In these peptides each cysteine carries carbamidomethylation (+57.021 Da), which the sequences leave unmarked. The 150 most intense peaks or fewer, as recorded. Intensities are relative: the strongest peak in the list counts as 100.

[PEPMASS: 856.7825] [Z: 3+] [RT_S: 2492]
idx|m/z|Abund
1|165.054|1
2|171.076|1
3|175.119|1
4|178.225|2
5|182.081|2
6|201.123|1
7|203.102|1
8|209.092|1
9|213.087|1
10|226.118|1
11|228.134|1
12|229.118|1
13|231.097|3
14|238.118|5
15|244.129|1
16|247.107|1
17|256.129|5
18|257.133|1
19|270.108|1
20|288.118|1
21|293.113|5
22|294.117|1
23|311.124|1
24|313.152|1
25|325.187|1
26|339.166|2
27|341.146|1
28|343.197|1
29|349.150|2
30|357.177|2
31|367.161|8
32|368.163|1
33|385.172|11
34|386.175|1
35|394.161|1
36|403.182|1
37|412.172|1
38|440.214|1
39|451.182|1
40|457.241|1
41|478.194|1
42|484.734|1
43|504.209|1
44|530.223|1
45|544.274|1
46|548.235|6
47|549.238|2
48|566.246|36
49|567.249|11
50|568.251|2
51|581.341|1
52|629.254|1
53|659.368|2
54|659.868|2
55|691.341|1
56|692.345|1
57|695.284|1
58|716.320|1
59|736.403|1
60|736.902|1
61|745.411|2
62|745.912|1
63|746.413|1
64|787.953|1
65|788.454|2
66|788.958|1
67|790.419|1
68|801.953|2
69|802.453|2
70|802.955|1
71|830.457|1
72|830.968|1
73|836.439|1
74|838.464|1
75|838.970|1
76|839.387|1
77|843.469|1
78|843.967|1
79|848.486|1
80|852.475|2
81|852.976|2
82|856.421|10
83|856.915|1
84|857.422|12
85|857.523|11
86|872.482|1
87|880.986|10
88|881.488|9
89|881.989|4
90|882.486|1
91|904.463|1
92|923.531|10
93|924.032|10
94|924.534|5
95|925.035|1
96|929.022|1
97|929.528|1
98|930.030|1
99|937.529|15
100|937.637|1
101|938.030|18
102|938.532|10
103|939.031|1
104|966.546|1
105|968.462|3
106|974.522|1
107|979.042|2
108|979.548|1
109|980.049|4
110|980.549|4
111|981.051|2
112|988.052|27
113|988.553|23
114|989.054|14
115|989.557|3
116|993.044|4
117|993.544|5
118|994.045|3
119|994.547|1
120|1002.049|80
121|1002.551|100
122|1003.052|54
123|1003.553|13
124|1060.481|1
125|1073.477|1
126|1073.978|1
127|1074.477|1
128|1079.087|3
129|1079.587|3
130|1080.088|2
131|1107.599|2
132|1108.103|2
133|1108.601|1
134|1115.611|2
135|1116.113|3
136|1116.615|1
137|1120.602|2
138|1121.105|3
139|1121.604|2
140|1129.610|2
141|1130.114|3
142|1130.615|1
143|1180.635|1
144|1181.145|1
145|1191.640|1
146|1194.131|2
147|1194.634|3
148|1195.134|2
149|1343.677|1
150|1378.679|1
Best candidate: EVVPRPRPGVTEATITGLEPGTEY
Conf.: 0.90
Modifications: none
Elemental formula: C113H182N30O38
Precursor mass error: +1.0 ppm
Share of listed intensity explained: 69%
Cleavages seen: 12 of 23
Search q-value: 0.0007
Observed mass: 2567.326 Da
Identified fragments:
- b19++ isotope, 1002.551
- b19++, 1002.049
- b19++ 2nd isotope, 1003.052
- y5, 566.246
- b18++ isotope, 938.030
- b18++, 937.529
- b19++ 3rd isotope, 1003.553
- EPGT internal, 385.172
- y5 isotope, 567.249
- b17++, 880.986
- b18++ 2nd isotope, 938.532
- b17++ isotope, 881.488
- y5-H2O, 548.235
- y2-H2O, 293.113
- PGT internal, 256.129
- PGT-H2O internal, 238.118
- b19-H2O++ isotope, 993.544
- b19-H2O++, 993.044
- b17++ 2nd isotope, 881.989
- b22++ isotope, 1130.114
- b22-NH3++, 1121.105
- TE internal, 231.097
- b21++ isotope, 1079.587
- b19-H2O++ 2nd isotope, 994.045
- b23++ isotope, 1194.634
- b21++, 1079.087
- b15++ isotope, 802.453
- b22++, 1129.610
- b16++ isotope, 852.976
- b16++, 852.475
- b12++, 659.368
- y5-H2O isotope, 549.238
- b22-NH3++ isotope, 1121.604
- b15++, 801.953
- y1, 182.081
- y5 2nd isotope, 568.251
- b22-H2O++, 1120.602
- b23++ 2nd isotope, 1195.134
- b23++, 1194.131
- b12++ isotope, 659.868
- b21++ 2nd isotope, 1080.088
- b14++, 745.411
- b22++ 2nd isotope, 1130.615
- TE-H2O internal, 213.087
- b15++ 2nd isotope, 802.955
- EPGT internal isotope, 386.175
- b18++ 3rd isotope, 939.031
- TE-CO internal, 203.102
- b18-NH3++, 929.022
- b14++ isotope, 745.912
- b14-NH3++, 736.902
- y3, 412.172
- GTE-H2O internal, 270.108
- b19-H2O++ 3rd isotope, 994.547
- y4-H2O, 451.182
- y2, 311.124
- b16-NH3++, 843.967
- b2, 229.118
- GTE internal, 288.118
- y3-H2O, 394.161
- b14-H2O++, 736.403
- TEAT internal, 403.182
- b16-H2O++, 843.469
- y2-H2O isotope, 294.117
- b18-NH3++ isotope, 929.528
- b14++ 2nd isotope, 746.413
- b18-NH3++ 2nd isotope, 930.030
- y6, 695.284
- PGT internal isotope, 257.133
- b17++ 3rd isotope, 882.486
- a2, 201.123
- b5, 581.341

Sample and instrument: Material from Homo sapiens was analysed. Decellularized ECM scaffolds homogenized, reduced (DTT), alkylated (CAA), deglycosylated (PNGase F), trypsin digested in SDC, C18 stage-tip desalted; nanoLC-MS/MS on ReproSil C18, 90 min gradient, Orbitrap Fusion Lumos, positive mode, DDA with HCD. Protein digestion was performed with trypsin. Instrument: Orbitrap Fusion Lumos (fragmentation by HCD).